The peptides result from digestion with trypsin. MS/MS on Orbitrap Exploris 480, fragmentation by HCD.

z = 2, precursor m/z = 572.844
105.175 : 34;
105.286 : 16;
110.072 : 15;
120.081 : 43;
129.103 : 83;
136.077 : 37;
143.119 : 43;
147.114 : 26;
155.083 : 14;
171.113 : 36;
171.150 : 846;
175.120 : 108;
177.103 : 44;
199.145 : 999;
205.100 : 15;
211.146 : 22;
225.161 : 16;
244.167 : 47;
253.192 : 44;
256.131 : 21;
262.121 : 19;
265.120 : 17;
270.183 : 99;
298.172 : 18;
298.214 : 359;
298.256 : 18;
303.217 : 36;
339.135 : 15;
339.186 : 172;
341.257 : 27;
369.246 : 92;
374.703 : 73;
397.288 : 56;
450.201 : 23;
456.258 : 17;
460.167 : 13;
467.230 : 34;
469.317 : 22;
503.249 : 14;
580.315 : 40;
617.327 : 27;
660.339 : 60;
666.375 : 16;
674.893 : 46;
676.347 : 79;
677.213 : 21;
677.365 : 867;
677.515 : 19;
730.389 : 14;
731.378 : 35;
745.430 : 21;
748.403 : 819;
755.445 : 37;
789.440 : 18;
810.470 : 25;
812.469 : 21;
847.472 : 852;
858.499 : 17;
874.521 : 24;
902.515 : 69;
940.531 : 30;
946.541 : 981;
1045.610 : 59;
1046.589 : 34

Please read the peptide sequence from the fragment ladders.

The precursor ion at m/z 572.844 carries charge 2+, so its neutral mass is 1143.673 Da.

Start at 19.018 (water plus a proton) and follow the y series from the C-terminus:
y1 175.120: +156.102 = R
y3 467.230: +292.110 = a mass that would fit E + Y
y4 580.315: +113.085 = L/I
y5 677.365: +97.050 = P
y6 748.403: +71.038 = A
y7 847.472: +99.069 = V
y8 946.541: +99.069 = V
y9 1045.610: +99.069 = V
Delta mass, final y ion to intact peptide (MH+): 99.07 = V

From a start of one proton (1.007), the b ions read from the N-terminal end:
b2 199.145: +198.138 = tentatively V + V
b3 298.214: +99.069 = V

Combined: VVVVAPL{292.110}R. These steps give only the mass of each gap. Read L as L or I.

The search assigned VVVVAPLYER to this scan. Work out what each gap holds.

292.110 Da is YE, whose residues add up to 292.106.
The peptide's calculated mass is 1143.665 Da.

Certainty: 0.99
Peak labels: 136.08: immonium Y | 143.12: internal VA-CO | 171.11: internal VA | 171.15: a2 | 175.12: y1 | 199.15: b2 | 211.15: internal PL | 270.18: internal VVA | 298.21: b3 | 339.19: y5²⁺ | 374.70: y6²⁺ | 450.20: y3-NH3 | 467.23: y3 | 503.25: internal PLYE | 580.32: y4 | 660.34: y5-NH3 | 677.37: y5 | 730.39: y6-H2O | 731.38: y6-NH3 | 748.40: y6 | 847.47: y7 | 946.54: y8 | 1045.61: y9